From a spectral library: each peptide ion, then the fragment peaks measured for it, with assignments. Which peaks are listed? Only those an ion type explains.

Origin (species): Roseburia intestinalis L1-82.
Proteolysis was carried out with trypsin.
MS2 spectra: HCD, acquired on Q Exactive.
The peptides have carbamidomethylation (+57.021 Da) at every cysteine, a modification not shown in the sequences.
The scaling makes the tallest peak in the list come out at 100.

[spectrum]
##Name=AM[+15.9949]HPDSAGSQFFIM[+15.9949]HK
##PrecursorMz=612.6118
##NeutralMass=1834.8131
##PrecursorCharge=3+
      m/z Intensity     label
=============================
   129.10       100    y1-H2O
   130.09        33    y1-NH3
   147.11        41        y1
   266.16        54    y2-H2O
   284.17        89        y2
   292.14        71  b3-CH4SO
   346.18        32      y5^2
   356.14        53        b3
   367.21        48  y3-CH4SO
   431.21        66        y3
   435.18        23    b4-H2O
   480.29        31  y4-CH4SO
   544.29        81        y4
   627.36        53  y5-CH4SO
   691.36        76        y5
   719.31        32  b8-CH4SO
   726.29        21        b7
   774.43        46  y6-CH4SO
   783.31        51        b8
   838.42        68        y6
   852.33        31    b9-H2O
   949.46        17    y7-NH3
   998.40        45       b10
Assignment confidence: almost certain, 99%

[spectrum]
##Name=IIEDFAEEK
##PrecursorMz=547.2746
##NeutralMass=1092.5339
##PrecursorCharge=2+
      m/z Intensity     label
=============================
    84.04         3 imm E-H2O
    84.08        11 imm K-NH3
    86.10       100   imm L/I
   102.06         4     imm E
   120.08        12     imm F
   129.10        17    y1-H2O
   130.09         4    y1-NH3
   147.11         8        y1
   199.18        38        a2
   201.09         2 internal-AE
   215.14         2 internal-IE-CO
   227.18         8        b2
   243.13         2 internal-IE
   245.08         2 internal-ED
   258.14         4    y2-H2O
   276.15         5        y2
   374.14         2 internal-EDF-H2O
   387.19         4    y3-H2O
   392.14         2 internal-EDF
   405.20         2        y3
   463.18         2 internal-EDFA
   476.23         4        y4
   623.30         5        y5
   738.33         4        y6
   849.36         3    y7-H2O
   867.37        16        y7
   980.46         5        y8
Assignment confidence: almost certain, 99%

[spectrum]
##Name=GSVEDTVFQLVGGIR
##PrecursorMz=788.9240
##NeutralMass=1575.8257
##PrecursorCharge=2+
      m/z Intensity     label
=============================
   120.08        17     imm F
   159.11         4 internal-SV-CO
   173.13         5 internal-TV-CO
   175.12        22        y1
   187.11         6 internal-SV
   201.12        10 internal-TV
   217.08         5 internal-DT
   226.12        42    b3-H2O
   229.12        16 internal-VE
   244.13        12        b3
   245.08         6 internal-ED
   276.13         9 internal-FQ
   288.20         6        y2
   328.11        11 internal-EDT-H2O
   344.14        10 internal-VED
   345.22         8        y3
   346.12         7 internal-EDT
   373.17         8        b4
   402.25        50        y4
   470.19         5    b5-H2O
   501.31        28        y5
   571.24         7    b6-H2O
   589.25         5        b6
   614.40        30        y6
   670.30         6    b7-H2O
   742.46        32        y7
   889.52       100        y8
   988.59        31        y9
  1089.64        23       y10
  1204.67        30       y11
  1315.70         6   y12-H2O
  1333.71        22       y12
Assignment confidence: almost certain, 99%

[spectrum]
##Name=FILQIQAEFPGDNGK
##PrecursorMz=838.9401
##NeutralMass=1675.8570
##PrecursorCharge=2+
      m/z Intensity     label
=============================
   120.08        76     imm F
   129.10        52    y1-H2O
   130.09        12    y1-NH3
   147.11        18        y1
   204.13        13        y2
   233.16        68        a2
   242.15        51 internal-LQ
   261.16        63        b2
   318.18        17        y3
   355.23        16 internal-ILQ
   374.24        16        b3
   502.30        15        b4
   569.27        12    y6-H2O
   570.25        18    y6-NH3
   587.28       100        y6
   734.35        26        y7
   934.42        20        y9
  1045.46        14   y10-NH3
  1062.48        13       y10
  1175.57        19       y11
Assignment confidence: almost certain, 99%

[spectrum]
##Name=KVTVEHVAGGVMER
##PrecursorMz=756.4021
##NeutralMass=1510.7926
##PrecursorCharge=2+
      m/z Intensity     label
=============================
   110.07        18     imm H
   173.13        14 internal-VT-CO
   175.12        42        y1
   200.18        11        a2
   201.12        13 internal-VT
   210.16         9    b2-H2O
   228.17        11        b2
   237.13        10 internal-HV
   267.11        13 internal-EH
   329.22        14        b3
   366.18        11 internal-VEH
   400.29        13        a4
   428.29        12        b4
   467.22        15 internal-TVEH
   478.24        18      y9^2
   529.33         8        a5
   542.76        10     y10^2
   557.33        12        b5
   642.82        40     y12^2
   648.31        37        y6
   666.40         9        a6
   692.36        15     y13^2
   694.39        18        b6
   719.35       100        y7
   747.40        10 parent-H2O^2
   747.89        16 parent-NH3^2
   765.46         8        a7
   793.46        20        b7
   818.42        61        y8
   955.48        87        y9
  1084.52        60       y10
  1183.59        21       y11
  1284.64        32       y12
Assignment confidence: almost certain, 99%